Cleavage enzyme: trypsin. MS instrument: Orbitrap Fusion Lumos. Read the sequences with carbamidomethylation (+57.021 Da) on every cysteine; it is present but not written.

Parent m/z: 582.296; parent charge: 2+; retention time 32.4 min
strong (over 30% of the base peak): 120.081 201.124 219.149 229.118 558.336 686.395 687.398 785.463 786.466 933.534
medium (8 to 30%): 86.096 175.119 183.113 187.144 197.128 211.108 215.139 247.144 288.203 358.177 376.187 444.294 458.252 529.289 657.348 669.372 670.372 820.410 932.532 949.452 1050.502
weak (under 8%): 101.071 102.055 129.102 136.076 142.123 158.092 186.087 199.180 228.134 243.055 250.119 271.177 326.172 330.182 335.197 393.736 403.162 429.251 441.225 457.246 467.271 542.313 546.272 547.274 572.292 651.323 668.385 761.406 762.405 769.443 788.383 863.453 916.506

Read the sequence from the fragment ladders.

Since the precursor at m/z 582.296 has charge 2+, its neutral mass is 1162.577 Da.

Here is the y series, read from the C-terminus and starting from water plus a proton (19.018):
y1 175.119: +156.101 = R
y3 458.252: +283.133 = a gap (could be P + W, in either order)
y4 529.289: +71.037 = A
y5 657.348: +128.059 = Q
y6 820.410: +163.062 = Y
y7 949.452: +129.042 = E
y8 1050.502: +101.050 = T
The gap from the last y ion to the whole peptide (MH+) is 113.08, which corresponds to L/I

Sequence with mass gaps: LTEYQA[283.133 Da]R. Any L could be I.

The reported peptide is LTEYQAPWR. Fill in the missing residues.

283.133 Da is PW, whose residues add up to 283.132.
The whole peptide comes to 1162.577 Da, against 1162.577 measured.

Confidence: confident, 99%
Peak assignments: {"y7+": 949.45, "y6+": 820.41, "y1+": 175.12, "y3+": 458.25, "y4+": 529.29, "imm(L/I)": 86.10, "y5+": 657.35, "y8+": 1050.50, "a2+": 187.14, "b2-H2O+": 197.13, "b2+": 215.14, "b3-H2O+": 326.17, "imm(Y)": 136.08, "imm(E)": 102.06, "y1-NH3+": 158.09, "imm(Q)": 101.07, "y3-NH3+": 441.23}
Apparently also in the isolation window: EVFVQNGVIR (2+), giving b2+ 229.12, y2+ 288.20, b3+ 376.19, y4+ 444.29, y5+ 558.34, y6+ 686.40, y7+ 785.46, y8+ 932.53